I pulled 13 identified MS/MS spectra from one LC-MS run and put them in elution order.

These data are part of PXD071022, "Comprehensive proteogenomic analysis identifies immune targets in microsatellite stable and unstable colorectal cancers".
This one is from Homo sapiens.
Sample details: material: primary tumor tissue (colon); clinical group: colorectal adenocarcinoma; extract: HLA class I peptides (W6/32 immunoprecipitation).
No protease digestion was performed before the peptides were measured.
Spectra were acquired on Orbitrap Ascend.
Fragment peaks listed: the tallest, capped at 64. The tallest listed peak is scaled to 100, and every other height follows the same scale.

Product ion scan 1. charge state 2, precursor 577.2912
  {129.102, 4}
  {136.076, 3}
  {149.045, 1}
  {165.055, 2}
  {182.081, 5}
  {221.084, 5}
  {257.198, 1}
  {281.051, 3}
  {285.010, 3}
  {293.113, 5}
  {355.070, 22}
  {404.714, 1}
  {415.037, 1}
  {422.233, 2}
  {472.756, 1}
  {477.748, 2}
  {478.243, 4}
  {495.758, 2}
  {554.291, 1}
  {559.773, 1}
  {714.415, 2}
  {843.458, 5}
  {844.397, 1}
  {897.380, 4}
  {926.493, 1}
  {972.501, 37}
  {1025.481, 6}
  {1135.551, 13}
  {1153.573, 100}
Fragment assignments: 182.08 y1 +Y; 897.38 y7; 1025.48 y8 +K; 257.20 b2 +KK; 714.42 b6; 843.46 b7 +E; 422.23 b7(2+); 972.50 b8 +E; 293.11 y2-18; 477.75 b8-18(2+); 478.24 b8-17(2+); 1153.57 parent; 136.08 Imm-Y
Peptide call: KKKEAEEEY
Confidence in the match: 0.99
Other candidates: none
PTMs: none
Elemental formula: C50H80N12O19
Intensity explained: 74%
Bonds covered: 5 of 8
Taxon: Homo sapiens
Order not shown by the fragments: K3-E6

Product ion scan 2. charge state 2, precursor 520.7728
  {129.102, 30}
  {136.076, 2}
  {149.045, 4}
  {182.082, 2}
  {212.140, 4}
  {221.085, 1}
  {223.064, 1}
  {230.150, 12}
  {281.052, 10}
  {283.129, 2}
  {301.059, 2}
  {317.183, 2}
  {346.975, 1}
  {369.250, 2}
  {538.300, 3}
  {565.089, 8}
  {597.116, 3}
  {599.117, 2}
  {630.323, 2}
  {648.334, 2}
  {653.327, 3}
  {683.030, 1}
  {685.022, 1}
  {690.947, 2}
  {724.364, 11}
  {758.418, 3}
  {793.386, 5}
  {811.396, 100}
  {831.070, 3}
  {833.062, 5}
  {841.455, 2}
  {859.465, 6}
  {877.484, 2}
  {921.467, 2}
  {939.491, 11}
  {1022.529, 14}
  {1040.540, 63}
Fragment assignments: 182.08 y1 +Y; 283.13 y2 +T; 538.30 y4 +RV; 653.33 y5 +D; 724.36 y6 +A; 811.40 y7 +S; 939.49 y8 +K; 230.15 b2 +TK; 317.18 b3 +S; 758.42 b7; 859.47 b8 +T; 793.39 y7-18; 212.14 b2-18; 841.46 b8-18; 1040.54 parent; 136.08 Imm-Y
Peptide call: TKSADRVTY
Confidence in the match: 0.99
Other candidates: none
PTMs: none
Elemental formula: C44H73N13O16
Intensity explained: 70%
Bonds covered: 7 of 8
Taxon: Homo sapiens
Order not shown by the fragments: R6-V7

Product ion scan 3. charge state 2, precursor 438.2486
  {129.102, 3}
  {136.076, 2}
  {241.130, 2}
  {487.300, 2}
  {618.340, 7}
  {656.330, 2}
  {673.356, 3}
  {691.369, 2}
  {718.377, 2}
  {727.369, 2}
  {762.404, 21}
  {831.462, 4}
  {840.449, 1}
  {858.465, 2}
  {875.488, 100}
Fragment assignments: 487.30 y5; 618.34 y6 +M; 673.36 b6; 241.13 b2-17; 656.33 b6-17; 727.37 b7-17; 875.49 parent
Peptide call: TRMAGRAL
Confidence in the match: 0.90
Other candidates: none
PTMs: none
Elemental formula: C35H66N14O10S
Intensity explained: 76%
Bonds covered: 3 of 7
Taxon: Homo sapiens
Order not shown by the fragments: T1-R2, A4-R6, A7-L8

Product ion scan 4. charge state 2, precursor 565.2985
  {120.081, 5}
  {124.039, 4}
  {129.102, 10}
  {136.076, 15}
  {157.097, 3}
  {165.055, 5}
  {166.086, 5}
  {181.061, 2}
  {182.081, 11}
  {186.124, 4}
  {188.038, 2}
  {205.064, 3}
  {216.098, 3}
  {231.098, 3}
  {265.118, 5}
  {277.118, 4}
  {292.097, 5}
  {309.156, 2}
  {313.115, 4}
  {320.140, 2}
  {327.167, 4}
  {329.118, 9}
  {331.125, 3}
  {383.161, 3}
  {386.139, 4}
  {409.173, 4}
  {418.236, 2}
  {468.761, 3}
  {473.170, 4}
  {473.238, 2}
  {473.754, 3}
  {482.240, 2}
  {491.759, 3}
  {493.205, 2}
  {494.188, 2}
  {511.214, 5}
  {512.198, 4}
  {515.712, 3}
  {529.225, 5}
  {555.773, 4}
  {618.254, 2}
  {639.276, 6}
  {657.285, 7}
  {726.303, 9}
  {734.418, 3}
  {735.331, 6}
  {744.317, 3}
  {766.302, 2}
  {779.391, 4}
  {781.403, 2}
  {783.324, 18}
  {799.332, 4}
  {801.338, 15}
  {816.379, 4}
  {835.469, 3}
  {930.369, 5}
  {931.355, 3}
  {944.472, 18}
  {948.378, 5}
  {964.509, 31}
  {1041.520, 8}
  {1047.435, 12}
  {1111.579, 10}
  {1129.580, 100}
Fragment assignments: 166.09 y1 +F; 816.38 y6; 944.47 y7 +K; 186.12 b2 +GK; 734.42 b6; 835.47 b7 +T; 418.24 b7(2+); 964.51 b8 +E; 277.12 y2-18; 473.75 b8-18(2+); 120.08 Imm-F; 136.08 Imm-Y
Peptide call: GKKKYETEF
Confidence in the match: 0.99
Other candidates: none
PTMs: none
Elemental formula: C52H80N12O16
Intensity explained: 22%
Bonds covered: 5 of 8
Taxon: Homo sapiens
Order not shown by the fragments: G1-K2, K4-E6
Another precursor seems to contribute: QSDPTQSGM[Oxidation]Y/2 at m/z 565.23, with 182.08 y1; 216.10 b2; 329.12 y2; 331.13 b3; 386.14 y3; 473.17 y4; 529.23 b5; 657.29 b6; 744.32 b7; 799.33 y7; 801.34 b8; 948.38 b9

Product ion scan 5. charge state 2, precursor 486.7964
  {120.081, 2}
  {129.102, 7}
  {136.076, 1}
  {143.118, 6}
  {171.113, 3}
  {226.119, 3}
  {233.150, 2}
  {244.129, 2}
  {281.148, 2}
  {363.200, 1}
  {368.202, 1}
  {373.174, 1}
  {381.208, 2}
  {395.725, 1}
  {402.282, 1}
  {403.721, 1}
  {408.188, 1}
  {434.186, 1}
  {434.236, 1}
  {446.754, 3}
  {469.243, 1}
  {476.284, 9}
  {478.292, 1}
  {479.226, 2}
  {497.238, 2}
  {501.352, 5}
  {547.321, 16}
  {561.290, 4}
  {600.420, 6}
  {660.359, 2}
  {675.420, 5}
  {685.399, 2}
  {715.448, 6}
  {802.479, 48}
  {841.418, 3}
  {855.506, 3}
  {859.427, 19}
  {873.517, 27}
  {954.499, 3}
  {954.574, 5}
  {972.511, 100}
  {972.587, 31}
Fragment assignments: 402.28 y3 +RKV; 501.35 y4 +V; 600.42 y5 +V; 715.45 y6 +D; 802.48 y7 +S; 873.52 y8 +A; 171.11 b2 +VA; 373.17 b4 +SD; 855.51 b8; 143.12 a2; 972.59 parent
Peptide call: VASDVVRKV
Confidence in the match: 0.99
Other candidates: none
PTMs: none
Elemental formula: C42H77N13O13
Intensity explained: 40%
Bonds covered: 7 of 8
Taxon: Homo sapiens
Order not shown by the fragments: R7-K8

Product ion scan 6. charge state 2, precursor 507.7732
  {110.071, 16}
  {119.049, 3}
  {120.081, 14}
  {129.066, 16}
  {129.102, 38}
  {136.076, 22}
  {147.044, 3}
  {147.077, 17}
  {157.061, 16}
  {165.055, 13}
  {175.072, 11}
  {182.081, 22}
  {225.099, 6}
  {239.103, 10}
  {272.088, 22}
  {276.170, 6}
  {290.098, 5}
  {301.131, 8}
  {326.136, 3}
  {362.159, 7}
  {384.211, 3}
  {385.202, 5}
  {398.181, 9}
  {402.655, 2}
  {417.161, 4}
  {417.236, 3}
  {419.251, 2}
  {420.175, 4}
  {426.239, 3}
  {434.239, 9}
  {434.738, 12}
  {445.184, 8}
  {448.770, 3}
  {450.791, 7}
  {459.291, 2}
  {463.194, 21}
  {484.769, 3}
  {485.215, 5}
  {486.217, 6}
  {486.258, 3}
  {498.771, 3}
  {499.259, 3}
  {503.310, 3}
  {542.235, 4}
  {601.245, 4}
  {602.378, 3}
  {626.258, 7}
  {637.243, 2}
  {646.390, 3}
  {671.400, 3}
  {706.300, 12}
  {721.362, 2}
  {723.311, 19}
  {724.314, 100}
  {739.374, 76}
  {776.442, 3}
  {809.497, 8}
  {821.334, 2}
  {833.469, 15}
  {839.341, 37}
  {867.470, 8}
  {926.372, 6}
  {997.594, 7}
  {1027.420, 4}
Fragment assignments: 182.08 y1 +Y; 239.10 y2 +G; 326.14 y3 +S; 739.37 y7; 867.47 y8 +K; 434.24 y8(2+); 276.17 b2 +FK; 503.31 b4 +AR; 602.38 b5 +V; 776.44 b7 +SS; 833.47 b8 +G; 417.24 b8(2+); 721.36 y7-18; 671.40 b6-18; 498.77 parent-18(2+); 499.26 parent-17(2+); 120.08 Imm-F; 136.08 Imm-Y
Peptide call: FKARVSSGY
Confidence in the match: 0.99
Other candidates: none
PTMs: none
Elemental formula: C46H71N13O13
Intensity explained: 30%
Bonds covered: 7 of 8
Taxon: Homo sapiens
Order not shown by the fragments: A3-R4
Another precursor seems to contribute: SSDPYHSGY/2 at m/z 506.70, with 175.07 b2; 290.10 b3; 463.19 y4; 626.26 y5; 723.31 y6

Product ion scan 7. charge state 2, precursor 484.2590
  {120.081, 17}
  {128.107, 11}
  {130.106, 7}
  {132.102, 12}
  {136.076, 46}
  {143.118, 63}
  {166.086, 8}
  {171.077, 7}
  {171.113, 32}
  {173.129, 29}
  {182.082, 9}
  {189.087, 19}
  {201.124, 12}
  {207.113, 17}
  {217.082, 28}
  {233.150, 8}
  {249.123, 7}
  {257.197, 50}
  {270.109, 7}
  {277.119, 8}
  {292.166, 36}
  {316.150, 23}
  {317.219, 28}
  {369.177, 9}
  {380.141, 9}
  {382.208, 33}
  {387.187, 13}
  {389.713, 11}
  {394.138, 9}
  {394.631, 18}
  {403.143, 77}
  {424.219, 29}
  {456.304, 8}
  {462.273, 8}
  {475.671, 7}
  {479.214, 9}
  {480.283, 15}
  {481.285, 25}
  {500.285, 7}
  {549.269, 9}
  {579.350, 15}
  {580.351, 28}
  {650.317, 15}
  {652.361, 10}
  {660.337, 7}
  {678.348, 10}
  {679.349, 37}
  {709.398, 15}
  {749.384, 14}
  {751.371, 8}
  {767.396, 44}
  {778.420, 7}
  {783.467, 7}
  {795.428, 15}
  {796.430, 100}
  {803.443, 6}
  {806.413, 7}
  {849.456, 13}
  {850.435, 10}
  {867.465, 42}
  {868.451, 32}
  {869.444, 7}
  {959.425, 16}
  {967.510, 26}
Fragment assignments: 652.36 y6; 767.40 y7 +D; 868.45 y8 +T; 201.12 b2 +VT; 316.15 b3 +D; 749.38 b7; 850.44 b8 +T; 173.13 a2; 967.51 parent; 120.08 Imm-F
Peptide call: VTDGKFTTV
Confidence in the match: 0.90
Other candidates: none
PTMs: none
Elemental formula: C43H70N10O15
Intensity explained: 17%
Bonds covered: 5 of 8
Taxon: Homo sapiens
Order not shown by the fragments: G4-T7
Another precursor seems to contribute: VASEVYKAV/2 at m/z 483.27, with 171.11 b2; 317.22 y3; 387.19 b4; 480.28 y4; 579.35 y5; 795.43 y7

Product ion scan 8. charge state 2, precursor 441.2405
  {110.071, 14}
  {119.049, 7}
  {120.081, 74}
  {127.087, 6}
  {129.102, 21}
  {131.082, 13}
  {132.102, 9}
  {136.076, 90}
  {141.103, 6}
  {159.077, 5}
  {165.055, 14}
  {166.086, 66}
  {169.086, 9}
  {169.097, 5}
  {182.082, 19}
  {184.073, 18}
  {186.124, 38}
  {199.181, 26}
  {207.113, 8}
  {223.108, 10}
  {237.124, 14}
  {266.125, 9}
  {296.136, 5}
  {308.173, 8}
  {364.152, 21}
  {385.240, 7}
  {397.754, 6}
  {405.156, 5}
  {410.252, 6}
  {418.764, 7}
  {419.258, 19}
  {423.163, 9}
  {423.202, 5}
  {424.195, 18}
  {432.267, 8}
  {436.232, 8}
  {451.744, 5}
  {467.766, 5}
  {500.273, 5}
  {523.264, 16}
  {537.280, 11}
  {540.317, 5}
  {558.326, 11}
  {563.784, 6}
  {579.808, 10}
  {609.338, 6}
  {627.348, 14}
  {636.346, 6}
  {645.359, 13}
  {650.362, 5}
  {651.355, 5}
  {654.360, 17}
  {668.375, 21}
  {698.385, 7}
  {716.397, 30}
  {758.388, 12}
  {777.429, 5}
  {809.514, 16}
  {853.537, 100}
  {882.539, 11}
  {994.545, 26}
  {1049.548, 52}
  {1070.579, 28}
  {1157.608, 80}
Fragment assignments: 166.09 y1 +F; 237.12 y2 +A; 558.33 b6; 645.36 b7 +S; 716.40 b8 +A; 540.32 b6-18; 627.35 b7-18; 698.39 b8-18; 120.08 Imm-F
Peptide call: AKGSTISAF
Confidence in the match: 0.90
Other candidates: none
PTMs: none
Elemental formula: C39H64N10O13
Intensity explained: 21%
Bonds covered: 3 of 8
Taxon: Homo sapiens
Order not shown by the fragments: A1-I6

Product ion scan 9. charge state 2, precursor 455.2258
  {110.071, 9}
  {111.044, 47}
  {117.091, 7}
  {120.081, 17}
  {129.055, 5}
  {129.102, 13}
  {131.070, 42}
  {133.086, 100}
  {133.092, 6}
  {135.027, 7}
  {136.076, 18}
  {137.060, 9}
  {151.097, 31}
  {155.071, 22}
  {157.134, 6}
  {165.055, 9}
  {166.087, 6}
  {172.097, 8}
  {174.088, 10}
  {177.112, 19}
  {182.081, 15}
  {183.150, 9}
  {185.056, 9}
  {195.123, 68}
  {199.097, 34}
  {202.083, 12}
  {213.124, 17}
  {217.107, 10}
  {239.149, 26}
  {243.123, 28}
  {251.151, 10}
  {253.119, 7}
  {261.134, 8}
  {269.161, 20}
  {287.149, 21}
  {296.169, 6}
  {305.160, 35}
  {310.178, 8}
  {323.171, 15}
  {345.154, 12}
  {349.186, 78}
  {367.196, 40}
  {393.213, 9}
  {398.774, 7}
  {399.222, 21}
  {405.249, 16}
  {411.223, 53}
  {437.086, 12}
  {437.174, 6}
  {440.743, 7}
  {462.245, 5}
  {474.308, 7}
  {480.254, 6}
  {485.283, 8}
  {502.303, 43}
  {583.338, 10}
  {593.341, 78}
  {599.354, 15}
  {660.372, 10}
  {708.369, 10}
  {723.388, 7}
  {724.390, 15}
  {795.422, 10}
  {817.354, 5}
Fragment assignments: 269.16 y2 +HL; 593.34 y5 +PNL; 708.37 y6 +D; 202.08 b2 +NS; 251.15 y2-18; 185.06 b2-17; 174.09 a2; 110.07 Imm-H
Peptide call: NSDPNLHL
Confidence in the match: 0.85
Other candidates: something else - 0.15
PTMs: none
Elemental formula: C38H60N12O14
Intensity explained: 13%
Bonds covered: 3 of 7
Taxon: Homo sapiens
Order not shown by the fragments: N1-S2, P4-L6, H7-L8

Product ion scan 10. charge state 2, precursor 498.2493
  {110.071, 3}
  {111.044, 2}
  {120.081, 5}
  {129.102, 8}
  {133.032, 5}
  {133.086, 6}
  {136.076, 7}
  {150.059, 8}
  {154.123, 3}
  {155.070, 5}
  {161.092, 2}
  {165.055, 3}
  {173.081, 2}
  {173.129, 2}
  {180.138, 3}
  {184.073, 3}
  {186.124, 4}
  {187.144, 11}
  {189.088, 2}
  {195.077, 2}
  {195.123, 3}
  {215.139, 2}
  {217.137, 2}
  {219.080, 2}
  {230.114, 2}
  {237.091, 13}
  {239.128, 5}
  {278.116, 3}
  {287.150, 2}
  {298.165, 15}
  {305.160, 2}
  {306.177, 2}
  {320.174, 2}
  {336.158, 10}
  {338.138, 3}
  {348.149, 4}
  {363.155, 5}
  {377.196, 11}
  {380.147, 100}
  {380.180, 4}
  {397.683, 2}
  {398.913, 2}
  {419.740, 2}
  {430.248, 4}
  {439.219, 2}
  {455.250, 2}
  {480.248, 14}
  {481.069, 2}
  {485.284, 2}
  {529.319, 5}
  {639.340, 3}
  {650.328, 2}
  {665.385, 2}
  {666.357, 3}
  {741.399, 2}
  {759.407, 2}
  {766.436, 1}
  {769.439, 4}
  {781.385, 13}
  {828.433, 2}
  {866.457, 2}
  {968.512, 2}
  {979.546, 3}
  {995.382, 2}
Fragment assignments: 150.06 y1 +M; 237.09 y2 +S; 338.14 y3 +T; 186.12 b2 +GK; 430.25 b4 +ML; 529.32 b5 +V; 759.41 b7 +ET; 219.08 y2-18; 741.40 b7-18; 828.43 b8-18
Peptide call: GKMLVETSM
Confidence in the match: 0.90
Other candidates: none
PTMs: none
Elemental formula: C41H74N10O14S2
Intensity explained: 12%
Bonds covered: 6 of 8
Taxon: Homo sapiens
Order not shown by the fragments: G1-K2, M3-L4

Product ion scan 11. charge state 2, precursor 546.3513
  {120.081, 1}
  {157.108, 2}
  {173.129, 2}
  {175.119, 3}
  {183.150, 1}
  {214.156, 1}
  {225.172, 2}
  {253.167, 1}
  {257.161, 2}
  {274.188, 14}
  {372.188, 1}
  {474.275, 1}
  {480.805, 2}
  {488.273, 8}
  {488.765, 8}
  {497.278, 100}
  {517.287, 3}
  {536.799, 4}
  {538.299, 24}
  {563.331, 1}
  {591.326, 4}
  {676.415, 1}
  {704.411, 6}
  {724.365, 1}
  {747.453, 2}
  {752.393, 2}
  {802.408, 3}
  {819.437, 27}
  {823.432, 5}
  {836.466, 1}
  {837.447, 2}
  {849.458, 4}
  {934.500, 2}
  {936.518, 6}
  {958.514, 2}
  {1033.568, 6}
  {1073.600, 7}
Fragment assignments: 591.33 b5; 704.41 b6 +L; 480.81 b8(2+) +KK; 253.17 b2-17; 563.33 a5; 676.42 a6
Peptide call: RLASYLKKL
Confidence in the match: 0.90
Other candidates: none
PTMs: none
Elemental formula: C51H90N14O12
Intensity explained: 6%
Bonds covered: 3 of 8
Taxon: Homo sapiens
Order not shown by the fragments: R1-Y5

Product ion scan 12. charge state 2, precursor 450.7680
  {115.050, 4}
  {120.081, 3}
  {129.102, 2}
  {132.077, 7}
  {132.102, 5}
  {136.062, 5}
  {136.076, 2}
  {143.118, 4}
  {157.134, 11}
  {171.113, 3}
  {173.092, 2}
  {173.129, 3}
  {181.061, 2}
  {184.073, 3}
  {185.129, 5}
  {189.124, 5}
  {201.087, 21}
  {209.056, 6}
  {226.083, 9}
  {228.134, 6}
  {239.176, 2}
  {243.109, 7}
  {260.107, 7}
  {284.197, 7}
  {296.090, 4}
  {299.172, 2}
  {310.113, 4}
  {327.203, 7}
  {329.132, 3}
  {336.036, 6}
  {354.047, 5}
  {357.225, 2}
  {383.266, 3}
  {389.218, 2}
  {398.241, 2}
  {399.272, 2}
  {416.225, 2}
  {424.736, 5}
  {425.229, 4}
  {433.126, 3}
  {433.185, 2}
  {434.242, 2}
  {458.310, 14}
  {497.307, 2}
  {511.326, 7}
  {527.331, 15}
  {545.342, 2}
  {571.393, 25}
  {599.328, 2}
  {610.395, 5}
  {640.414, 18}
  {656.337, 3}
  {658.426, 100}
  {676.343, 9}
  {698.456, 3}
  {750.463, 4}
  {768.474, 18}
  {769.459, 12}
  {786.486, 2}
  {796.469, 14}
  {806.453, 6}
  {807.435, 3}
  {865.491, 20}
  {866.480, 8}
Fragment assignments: 132.10 y1 +L; 189.12 y2 +G; 458.31 y4 +RL; 571.39 y5 +L; 658.43 y6 +S; 786.49 y7 +Q; 243.11 b2 +NQ; 599.33 b5 +SLR; 171.11 y2-18; 284.20 y3-18; 640.41 y6-18; 768.47 y7-18; 769.46 y7-17; 226.08 b2-17; 357.23 int SLR
Peptide call: NQSLRLGL
Confidence in the match: 0.99
Other candidates: none
PTMs: none
Elemental formula: C38H69N13O12
Intensity explained: 47%
Bonds covered: 7 of 7
Taxon: Homo sapiens
Order not shown by the fragments: none

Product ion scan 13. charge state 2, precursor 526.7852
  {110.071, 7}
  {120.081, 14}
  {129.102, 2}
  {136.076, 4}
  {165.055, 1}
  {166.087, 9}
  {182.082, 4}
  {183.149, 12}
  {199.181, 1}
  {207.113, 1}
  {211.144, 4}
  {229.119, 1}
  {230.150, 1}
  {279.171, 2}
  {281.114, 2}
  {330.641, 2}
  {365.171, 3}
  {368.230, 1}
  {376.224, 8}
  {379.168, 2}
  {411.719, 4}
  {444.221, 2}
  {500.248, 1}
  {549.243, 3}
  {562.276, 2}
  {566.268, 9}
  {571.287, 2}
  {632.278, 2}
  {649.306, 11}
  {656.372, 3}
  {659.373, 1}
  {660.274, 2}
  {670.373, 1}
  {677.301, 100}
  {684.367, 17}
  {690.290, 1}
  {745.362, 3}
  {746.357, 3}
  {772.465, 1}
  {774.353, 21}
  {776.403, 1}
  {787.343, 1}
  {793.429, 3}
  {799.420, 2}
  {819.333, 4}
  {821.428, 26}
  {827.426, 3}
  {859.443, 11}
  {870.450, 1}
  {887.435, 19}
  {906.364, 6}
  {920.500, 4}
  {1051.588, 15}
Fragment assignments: 166.09 y1 +F; 281.11 y2 +D; 230.15 b2 +TK; 659.37 b6; 772.47 b7 +L; 120.08 Imm-F
Peptide call: TKISTQLDF
Confidence in the match: 0.90
Other candidates: none
PTMs: none
Elemental formula: C47H77N11O16
Intensity explained: 8%
Bonds covered: 4 of 8
Taxon: Homo sapiens
Order not shown by the fragments: T1-K2, I3-Q6
Another precursor seems to contribute: RLDDAIHVL/2 at m/z 526.30, with 368.23 y3; 500.25 b4; 571.29 b5; 684.37 b6; 821.43 b7; 920.50 b8